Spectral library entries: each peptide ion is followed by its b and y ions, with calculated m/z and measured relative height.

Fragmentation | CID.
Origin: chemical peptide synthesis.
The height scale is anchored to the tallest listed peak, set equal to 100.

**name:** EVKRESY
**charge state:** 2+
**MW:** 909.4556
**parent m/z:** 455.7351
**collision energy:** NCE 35
- [182.081,59] = y1
- [229.118,9] = b2
- [257.161,2] = b4++
- [269.113,22] = y2
- [277.632,2] = y4++
- [321.682,4] = b5++
- [341.680,26] = y5++
- [357.213,13] = b3
- [365.198,100] = b6++
- [391.214,74] = y6++
- [398.156,91] = y3
- [513.314,23] = b4
- [554.257,15] = y4
- [642.357,5] = b5
- [682.352,19] = y5
- [729.389,41] = b6
$$$$

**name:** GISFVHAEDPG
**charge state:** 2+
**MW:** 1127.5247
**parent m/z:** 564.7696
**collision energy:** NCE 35
- [171.113,2] = b2
- [173.092,21] = y2
- [258.145,3] = b3
- [288.119,17] = y3
- [417.162,2] = y4
- [436.201,3] = y8++
- [478.727,5] = b9++
- [479.717,21] = y9++
- [488.199,5] = y5
- [504.282,5] = b5
- [527.254,51] = b10++
- [536.259,10] = y10++
- [625.258,10] = y6
- [641.341,5] = b6
- [712.378,3] = b7
- [724.326,10] = y7
- [841.420,35] = b8
- [871.394,8] = y8
- [956.447,100] = b9
- [958.427,30] = y9
$$$$

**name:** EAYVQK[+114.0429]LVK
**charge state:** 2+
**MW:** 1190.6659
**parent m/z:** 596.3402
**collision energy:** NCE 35
- [201.087,4] = b2
- [246.181,17] = y2
- [359.265,15] = y3
- [364.150,13] = b3
- [365.235,4] = y5++
- [414.769,21] = y6++
- [417.211,24] = b6++
- [463.219,8] = b4
- [496.300,61] = y7++
- [531.819,12] = y8++
- [601.403,34] = y4
- [729.462,100] = y5
- [828.530,40] = y6
- [833.415,5] = b6
- [946.499,8] = b7
- [991.594,16] = y7
- [1045.568,29] = b8
$$$$

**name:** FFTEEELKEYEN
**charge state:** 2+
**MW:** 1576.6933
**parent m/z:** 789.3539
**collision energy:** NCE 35
- [262.103,5] = y2
- [295.144,5] = b2
- [396.192,5] = b3
- [398.198,1] = y6++
- [425.167,9] = y3
- [462.719,5] = y7++
- [525.234,4] = b4
- [527.240,2] = y8++
- [554.209,11] = y4
- [577.274,5] = b9++
- [642.286,11] = y10++
- [654.277,8] = b5
- [658.806,30] = b10++
- [682.304,47] = y5
- [715.820,15] = y11++
- [723.327,100] = b11++
- [783.320,2] = b6
- [795.388,7] = y6
- [896.404,37] = b7
- [924.431,17] = y7
- [1024.499,14] = b8
- [1053.474,17] = y8
- [1153.541,25] = b9
- [1182.516,9] = y9
- [1283.564,19] = y10
- [1316.604,40] = b10
- [1445.647,33] = b11
$$$$

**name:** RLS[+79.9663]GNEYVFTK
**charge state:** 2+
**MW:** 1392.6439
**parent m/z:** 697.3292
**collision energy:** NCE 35
- [248.160,25] = y2
- [270.192,31] = b2
- [304.631,2] = b5++
- [395.229,77] = y3
- [437.191,3] = b3
- [479.237,6] = y8++
- [494.297,22] = y4
- [500.218,2] = b8++
- [562.737,2] = y9++
- [573.753,1] = b9++
- [608.255,7] = b5
- [619.279,7] = y10++
- [624.276,11] = b10++
- [657.361,100] = y5
- [737.298,24] = b6
- [786.403,8] = y6
- [900.361,34] = b7
- [957.468,84] = y8
- [999.430,64] = b8
- [1124.466,31] = y9
- [1146.498,38] = b9
- [1237.550,1] = y10
- [1247.546,5] = b10
$$$$

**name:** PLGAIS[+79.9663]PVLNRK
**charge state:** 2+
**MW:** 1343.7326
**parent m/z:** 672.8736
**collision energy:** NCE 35
- [268.166,1] = b3
- [339.203,3] = b4
- [417.257,1] = y3
- [452.287,3] = b5
- [530.341,2] = y4
- [539.294,2] = y9++
- [567.805,3] = y10++
- [599.821,1] = b11++
- [619.285,2] = b6
- [624.347,100] = y11++
- [629.409,3] = y5
- [726.462,7] = y6
- [893.460,2] = y7
$$$$

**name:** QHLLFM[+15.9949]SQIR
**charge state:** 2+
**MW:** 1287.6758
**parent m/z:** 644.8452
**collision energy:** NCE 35
- [503.294,25] = y4
- [580.816,75] = y9++
- [639.361,25] = b5
- [650.329,25] = y5
- [797.397,100] = y6
- [910.482,75] = y7
- [1023.566,75] = y8
$$$$

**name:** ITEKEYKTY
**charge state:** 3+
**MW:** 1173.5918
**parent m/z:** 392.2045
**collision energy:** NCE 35
- [182.081,2] = y1
- [215.139,4] = b2
- [283.129,2] = y2
- [416.216,2] = y6++
- [472.277,16] = b4
- [480.737,28] = y7++
- [497.266,2] = b8++
- [531.261,100] = y8++
- [574.287,2] = y4
- [703.330,1] = y5
$$$$

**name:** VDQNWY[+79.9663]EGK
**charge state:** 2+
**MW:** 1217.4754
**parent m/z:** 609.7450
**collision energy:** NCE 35
- [204.134,12] = y2
- [215.103,12] = b2
- [288.607,2] = y4++
- [333.177,21] = y3
- [343.161,15] = b3
- [381.647,6] = y5++
- [438.668,1] = y6++
- [457.204,19] = b4
- [502.697,76] = y7++
- [560.211,28] = y8++
- [576.207,100] = y4
- [643.283,31] = b5
- [762.286,59] = y5
- [876.329,67] = y6
- [886.313,14] = b6
- [1004.387,6] = y7
- [1015.356,19] = b7
- [1072.377,6] = b8
- [1119.414,12] = y8
$$$$

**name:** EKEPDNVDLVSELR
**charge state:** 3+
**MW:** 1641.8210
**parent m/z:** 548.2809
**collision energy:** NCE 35
- [175.119,2] = y1
- [252.642,2] = y4++
- [288.203,8] = y2
- [302.177,7] = y5++
- [358.719,6] = y6++
- [406.693,11] = b7++
- [416.232,6] = y7++
- [417.246,15] = y3
- [464.206,5] = b8++
- [465.766,2] = y8++
- [504.278,100] = y4
- [520.748,34] = b9++
- [522.788,1] = y9++
- [570.283,31] = b10++
- [603.346,42] = y5
- [613.799,8] = b11++
- [628.828,4] = y11++
- [678.320,7] = b12++
- [693.349,2] = y12++
- [713.310,1] = b6
- [716.430,12] = y6
- [734.862,5] = b13++
- [812.378,3] = b7
- [831.457,24] = y7
- [927.405,5] = b8
- [1040.490,3] = b9
$$$$

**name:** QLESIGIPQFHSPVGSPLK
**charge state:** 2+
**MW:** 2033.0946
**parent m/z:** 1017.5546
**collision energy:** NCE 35
- [357.250,2] = y3
- [371.193,1] = b3
- [501.303,2] = y5
- [628.330,2] = b6
- [647.351,9] = y12++
- [697.424,6] = y7
- [703.893,1] = y13++
- [732.404,4] = y14++
- [741.414,3] = b7
- [784.456,9] = y8
- [788.946,3] = y15++
- [832.462,7] = y16++
- [887.960,2] = b17++
- [896.983,4] = y17++
- [921.515,6] = y9
- [944.502,3] = b18++
- [953.525,4] = y18++
- [1068.584,4] = y10
- [1196.642,1] = y11
- [1250.653,2] = b11
- [1293.695,100] = y12
- [1337.685,2] = b12
- [1406.779,3] = y13
- [1463.801,13] = y14
- [1576.885,1] = y15
- [1663.917,1] = y16
$$$$

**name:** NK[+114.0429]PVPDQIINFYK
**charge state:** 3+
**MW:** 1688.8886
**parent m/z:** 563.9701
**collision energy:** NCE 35
- [310.176,3] = y2
- [325.685,1] = b5++
- [342.689,4] = y5++
- [357.188,36] = b2
- [383.198,2] = b6++
- [399.231,7] = y6++
- [447.227,28] = b7++
- [454.241,10] = b3
- [457.245,4] = y3
- [463.261,7] = y7++
- [503.769,80] = b8++
- [520.774,2] = y8++
- [553.309,30] = b4
- [569.301,3] = y9++
- [571.287,14] = y4
- [617.333,2] = b10++
- [650.362,3] = b5
- [667.361,100] = y11++
- [684.372,71] = y5
- [690.867,5] = b11++
- [765.389,6] = b6
- [772.399,10] = b12++
- [788.430,2] = y12++
- [797.456,22] = y6
- [893.448,9] = b7
- [925.514,3] = y7
- [1006.532,2] = b8
- [1040.541,1] = y8
- [1137.594,2] = y9
$$$$